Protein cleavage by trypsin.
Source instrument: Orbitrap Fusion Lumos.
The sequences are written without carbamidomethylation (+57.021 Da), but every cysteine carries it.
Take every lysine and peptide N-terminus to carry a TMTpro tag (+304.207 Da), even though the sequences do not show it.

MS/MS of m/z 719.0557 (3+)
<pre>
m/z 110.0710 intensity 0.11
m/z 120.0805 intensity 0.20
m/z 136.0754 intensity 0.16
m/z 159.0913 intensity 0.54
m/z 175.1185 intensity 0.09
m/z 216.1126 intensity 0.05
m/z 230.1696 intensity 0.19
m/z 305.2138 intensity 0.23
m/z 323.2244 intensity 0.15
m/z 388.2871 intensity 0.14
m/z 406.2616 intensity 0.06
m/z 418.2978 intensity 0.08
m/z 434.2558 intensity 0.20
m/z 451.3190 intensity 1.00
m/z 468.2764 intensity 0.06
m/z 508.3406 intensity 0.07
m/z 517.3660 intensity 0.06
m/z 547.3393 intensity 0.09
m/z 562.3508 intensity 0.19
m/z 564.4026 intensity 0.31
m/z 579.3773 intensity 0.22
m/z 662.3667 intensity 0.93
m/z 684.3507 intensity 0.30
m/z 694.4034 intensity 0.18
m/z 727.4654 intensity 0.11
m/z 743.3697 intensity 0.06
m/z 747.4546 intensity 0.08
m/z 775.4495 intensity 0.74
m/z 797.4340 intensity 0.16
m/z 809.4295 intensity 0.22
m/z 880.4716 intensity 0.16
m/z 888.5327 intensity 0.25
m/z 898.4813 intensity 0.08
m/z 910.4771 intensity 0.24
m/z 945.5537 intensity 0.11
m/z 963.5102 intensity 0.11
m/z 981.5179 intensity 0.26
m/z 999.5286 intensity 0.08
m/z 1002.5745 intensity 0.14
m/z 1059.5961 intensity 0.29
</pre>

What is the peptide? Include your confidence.
ELDLLGGGWTDDQK (confidence 0.99)

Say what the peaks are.
y1 at 451.3190, y2 at 579.3773, y3 at 694.4034, y4 at 809.4295, y5 at 910.4771, b1 at 434.2558, b2 at 547.3393, b3 at 662.3667, b4 at 775.4495, b5 at 888.5327, b6 at 945.5537, b7 at 1002.5745, b8 at 1059.5961, y2-NH3 at 562.3508, a1 at 406.2616, a4 at 747.4546, W immonium at 159.0913, tag ion at 305.2138
Probably mixed in: YSELTTLTSQYIK, charge 3, m/z 719.08; its peaks: y2 at 564.4026, b3 at 684.3507, y3 at 727.4654, b4 at 797.4340, b5 at 898.4813, b6 at 999.5286